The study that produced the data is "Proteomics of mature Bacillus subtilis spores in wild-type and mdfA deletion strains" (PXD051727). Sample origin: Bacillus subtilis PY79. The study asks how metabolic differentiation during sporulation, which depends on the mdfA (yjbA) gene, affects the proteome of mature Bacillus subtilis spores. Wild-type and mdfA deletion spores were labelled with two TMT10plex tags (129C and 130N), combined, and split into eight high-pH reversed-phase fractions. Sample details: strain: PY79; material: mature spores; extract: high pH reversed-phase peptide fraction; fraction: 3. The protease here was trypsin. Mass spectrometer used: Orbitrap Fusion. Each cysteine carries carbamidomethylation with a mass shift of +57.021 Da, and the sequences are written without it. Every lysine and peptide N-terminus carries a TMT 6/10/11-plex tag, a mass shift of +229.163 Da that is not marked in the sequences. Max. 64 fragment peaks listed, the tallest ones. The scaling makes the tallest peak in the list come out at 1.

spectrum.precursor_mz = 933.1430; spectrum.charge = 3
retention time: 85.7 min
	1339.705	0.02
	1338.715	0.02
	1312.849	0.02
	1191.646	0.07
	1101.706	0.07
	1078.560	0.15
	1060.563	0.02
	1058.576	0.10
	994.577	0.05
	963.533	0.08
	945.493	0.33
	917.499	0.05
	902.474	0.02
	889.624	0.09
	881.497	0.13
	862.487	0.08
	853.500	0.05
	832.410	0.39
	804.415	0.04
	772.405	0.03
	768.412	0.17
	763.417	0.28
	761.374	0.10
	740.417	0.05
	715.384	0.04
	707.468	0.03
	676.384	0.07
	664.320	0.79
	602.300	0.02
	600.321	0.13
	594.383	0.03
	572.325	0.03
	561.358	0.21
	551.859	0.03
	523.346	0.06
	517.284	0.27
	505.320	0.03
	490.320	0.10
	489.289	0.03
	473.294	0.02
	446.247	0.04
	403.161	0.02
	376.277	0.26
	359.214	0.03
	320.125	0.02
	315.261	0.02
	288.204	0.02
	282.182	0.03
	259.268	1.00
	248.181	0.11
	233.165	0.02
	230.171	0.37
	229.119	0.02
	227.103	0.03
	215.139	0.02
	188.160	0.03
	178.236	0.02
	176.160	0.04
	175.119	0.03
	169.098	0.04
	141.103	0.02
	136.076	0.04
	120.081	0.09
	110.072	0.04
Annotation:
mz,ion
376.277,y1+ +K
490.320,y2+ +N
561.358,y3+ +A
676.384,y4+ +D
763.417,y5+ +S
862.487,y6+ +V
963.533,y7+ +T
1078.560,y8+ +D
1191.646,y9+ +I
1338.715,y10+ +F
359.214,b1+ +E
446.247,b2+ +S
517.284,b3+ +A
664.320,b4+ +M[+15.9949]
761.374,b5+ +P
832.410,b6+ +A
945.493,b7+ +L
1058.576,b8+ +L
473.294,y2-NH3+
600.321,b4-CH4SO+
768.412,b6-CH4SO+
881.497,b7-CH4SO+
994.577,b8-CH4SO+
489.289,a3+
804.415,a6+
917.499,a7+
141.103,int. PA-CO
169.098,int. PA
215.139,int. LT
229.119,int. ID
282.182,int. PAL
120.081,immonium F
230.171,cleaved tag
Potential peptides:
- ESAM[+15.9949]PALLTENGFIDTVSDANK (confidence 90%)
PTMs: oxidation on M4
Elemental formula: C115[13C]8H199N27[15N]2O42S
Calculated monoisotopic mass: 2796.4257 Da
Share of listed intensity explained: 69%
Cleavages seen: 18 of 21
Protein's organism: Bacillus subtilis